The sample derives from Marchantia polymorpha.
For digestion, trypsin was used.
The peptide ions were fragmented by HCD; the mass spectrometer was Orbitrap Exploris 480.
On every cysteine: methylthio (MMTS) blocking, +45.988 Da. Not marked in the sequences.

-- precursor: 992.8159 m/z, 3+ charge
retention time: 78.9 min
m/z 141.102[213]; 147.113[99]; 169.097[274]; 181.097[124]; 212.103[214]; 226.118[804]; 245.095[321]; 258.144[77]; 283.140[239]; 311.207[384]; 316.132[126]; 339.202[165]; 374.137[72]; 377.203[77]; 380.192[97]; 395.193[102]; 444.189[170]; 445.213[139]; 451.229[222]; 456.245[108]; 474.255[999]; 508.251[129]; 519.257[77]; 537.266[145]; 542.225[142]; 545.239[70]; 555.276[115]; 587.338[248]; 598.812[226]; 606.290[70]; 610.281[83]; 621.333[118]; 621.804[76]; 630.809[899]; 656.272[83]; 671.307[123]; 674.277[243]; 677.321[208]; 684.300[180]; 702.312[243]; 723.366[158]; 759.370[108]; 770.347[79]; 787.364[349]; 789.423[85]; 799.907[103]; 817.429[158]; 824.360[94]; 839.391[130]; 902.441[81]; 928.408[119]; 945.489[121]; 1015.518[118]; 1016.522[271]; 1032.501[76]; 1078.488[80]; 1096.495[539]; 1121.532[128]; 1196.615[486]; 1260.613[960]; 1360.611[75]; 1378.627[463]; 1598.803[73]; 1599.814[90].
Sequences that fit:
#1 EGAPTVM[+15.9949]PEPAPGGAPAGIPM[+15.9949]AQTEIPTEK (0.90)
PTMs: oxidation on M7 and oxidation on M21; Formula: C128H206N32O45S2; Precursor error: +0.1 ppm; Neutral mass: 2975.426 Da
Ion assignments: {"internal AP-CO": 141.102, "y1+": 147.113, "internal AP": 169.097, "internal PGG": 212.103, "internal GAP": 226.118, "internal M[+15.9949]P": 245.095, "y2-H2O+": 258.144, "internal APGG": 283.140, "internal PM[+15.9949]A": 316.132, "internal PAGI": 339.202, "internal M[+15.9949]PE": 374.137, "y3+": 377.203, "internal PAPGG": 380.192, "internal PEPA": 395.193, "internal PM[+15.9949]AQ": 444.189, "internal PTVM[+15.9949]": 445.213, "internal PAPGGA": 451.229, "y4-H2O+": 456.245, "y4+": 474.255, "b6-H2O+": 537.266, "internal PM[+15.9949]AQT": 545.239, "b6+": 555.276, "y5+": 587.338, "y11-CH4SO++": 598.812, "y11-H2O++": 621.804, "y11++": 630.809, "internal PTVM[+15.9949]PE": 671.307, "internal PM[+15.9949]AQTE": 674.277, "b7-H2O+": 684.300, "b7+": 702.312, "y15++": 799.907, "y7+": 817.429, "b9+": 928.408, "y8+": 945.489, "y9+": 1016.522, "b11-CH4SO+": 1032.501, "b11-H2O+": 1078.488, "b11+": 1096.495, "y11-CH4SO+": 1196.615, "y11+": 1260.613, "b15-H2O+": 1360.611, "b15+": 1378.627, "y15+": 1598.803, "y15+ iso1": 1599.814}